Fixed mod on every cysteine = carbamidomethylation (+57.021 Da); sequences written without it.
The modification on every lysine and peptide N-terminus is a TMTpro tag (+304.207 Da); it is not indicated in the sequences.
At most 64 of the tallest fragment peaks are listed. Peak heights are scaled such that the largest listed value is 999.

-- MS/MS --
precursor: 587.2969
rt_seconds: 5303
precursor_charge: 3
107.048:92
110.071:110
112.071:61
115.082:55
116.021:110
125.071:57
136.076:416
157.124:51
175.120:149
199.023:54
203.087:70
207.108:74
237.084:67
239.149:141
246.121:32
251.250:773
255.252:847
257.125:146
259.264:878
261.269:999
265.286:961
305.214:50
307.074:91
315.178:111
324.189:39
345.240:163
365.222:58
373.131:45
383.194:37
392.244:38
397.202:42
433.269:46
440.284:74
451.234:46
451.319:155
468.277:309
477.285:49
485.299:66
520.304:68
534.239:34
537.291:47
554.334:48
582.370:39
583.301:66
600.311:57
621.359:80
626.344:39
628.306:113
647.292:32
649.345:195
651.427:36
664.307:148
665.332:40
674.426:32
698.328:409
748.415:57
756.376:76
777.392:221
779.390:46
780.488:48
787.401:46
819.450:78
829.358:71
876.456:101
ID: YCQQVLCETVR, probability 99%
Modifications: only the fixed ones
Molecular formula: C68[13C]7H123N19[15N]2O23S2
Theoretical neutral mass: 1758.8718 Da
Precursor error: -1.6 ppm
Share of listed intensity explained: 18%
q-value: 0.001
Source protein: Cytochrome P450 20A1 isoform X3 (LOC100768685, A0A9J7F765)
Measured neutral mass: 1758.869 Da
Residues whose order the peaks leave open: C7-V10
Assignments: {"Y immonium": 136.076, "y1": 175.120, "intact tag": 305.214, "a1": 440.284, "b1": 468.277, "a2": 600.311, "b2": 628.306, "y5": 664.307, "b3": 756.376, "y6": 777.392, "y7": 876.456}

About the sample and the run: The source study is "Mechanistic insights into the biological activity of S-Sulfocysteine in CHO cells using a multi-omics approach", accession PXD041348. Species of origin: Cricetulus griseus. Sample details: run type: fraction series; strain: CHO-K1 GS; material: cells; extract: tryptic peptides, high pH reversed-phase fraction; fraction: fraction 2. Proteolysis was carried out with trypsin. The mass spectrometer was timsTOF Pro.